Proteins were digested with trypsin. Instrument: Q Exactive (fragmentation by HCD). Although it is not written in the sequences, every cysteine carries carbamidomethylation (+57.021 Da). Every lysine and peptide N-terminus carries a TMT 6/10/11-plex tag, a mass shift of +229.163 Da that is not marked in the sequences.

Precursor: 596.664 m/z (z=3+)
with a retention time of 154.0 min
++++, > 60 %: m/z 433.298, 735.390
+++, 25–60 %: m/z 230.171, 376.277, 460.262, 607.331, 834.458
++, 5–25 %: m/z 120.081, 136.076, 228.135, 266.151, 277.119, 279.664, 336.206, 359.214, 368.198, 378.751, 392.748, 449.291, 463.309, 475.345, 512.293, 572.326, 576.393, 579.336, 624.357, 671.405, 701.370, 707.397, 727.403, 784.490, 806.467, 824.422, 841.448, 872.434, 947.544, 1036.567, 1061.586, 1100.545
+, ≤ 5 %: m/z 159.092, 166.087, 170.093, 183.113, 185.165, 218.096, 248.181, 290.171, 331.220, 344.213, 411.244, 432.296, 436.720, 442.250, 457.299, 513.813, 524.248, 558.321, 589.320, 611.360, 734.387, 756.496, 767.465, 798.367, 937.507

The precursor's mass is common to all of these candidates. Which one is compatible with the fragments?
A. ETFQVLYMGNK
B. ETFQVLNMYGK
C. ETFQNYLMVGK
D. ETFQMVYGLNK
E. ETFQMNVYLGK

B, that is, ETFQVLNMYGK.

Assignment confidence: almost certain, 99%
Peak assignments: imm(F) = 120.081; imm(Y) = 136.076; int QV = 228.135; intact tag = 230.171; y3-NH3^2+ = 290.171; a1 = 331.220; b1 = 359.214; y1 = 376.277; y2 = 433.298; b2-H2O = 442.250; b2 = 460.262; a3 = 579.336; b3-H2O = 589.320; b3 = 607.331; a4 = 707.397; y4 = 727.403; b4 = 735.390; a5 = 806.467; y5-NH3 = 824.422; b5 = 834.458; y5 = 841.448; y6-NH3 = 937.507; b6 = 947.544; y7-NH3 = 1036.567; b7 = 1061.586